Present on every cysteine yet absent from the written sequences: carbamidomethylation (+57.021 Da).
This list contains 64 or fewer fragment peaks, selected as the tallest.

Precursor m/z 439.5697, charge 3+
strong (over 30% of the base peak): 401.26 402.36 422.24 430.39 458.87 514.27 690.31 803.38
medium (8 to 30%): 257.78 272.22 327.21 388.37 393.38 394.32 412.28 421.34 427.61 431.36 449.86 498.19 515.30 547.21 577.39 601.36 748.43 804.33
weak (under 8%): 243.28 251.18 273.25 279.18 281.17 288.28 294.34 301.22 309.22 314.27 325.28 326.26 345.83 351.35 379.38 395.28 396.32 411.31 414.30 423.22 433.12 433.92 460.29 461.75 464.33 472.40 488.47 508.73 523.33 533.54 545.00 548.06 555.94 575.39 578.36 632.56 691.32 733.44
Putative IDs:
* RGFVDDIIEPR [confident, 99%]
Chemical formula: C58H93N17O18 | Matched intensity: 52% | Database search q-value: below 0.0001 | Precursor neutral mass: 1315.687 Da
Interpreted peaks:
514.27 y4
402.36 b7(2+)
458.87 b8(2+)
401.26 y3
690.31 b6
803.38 b7
257.78 y4(2+)
515.30 y4 M+1
272.22 y2
449.86 b8-H2O(2+)
804.33 b7 M+1
393.38 b7-H2O(2+)
691.32 b6 M+1
523.33 b9(2+)
460.29 b4
314.27 y5(2+)
575.39 b5
288.28 b5(2+)

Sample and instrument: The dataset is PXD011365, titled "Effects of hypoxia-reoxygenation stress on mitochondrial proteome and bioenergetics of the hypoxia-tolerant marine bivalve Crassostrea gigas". Species sampled: Magallana gigas. Digestion protease: trypsin. Expect fragment mass errors of up to 0.5 m/z.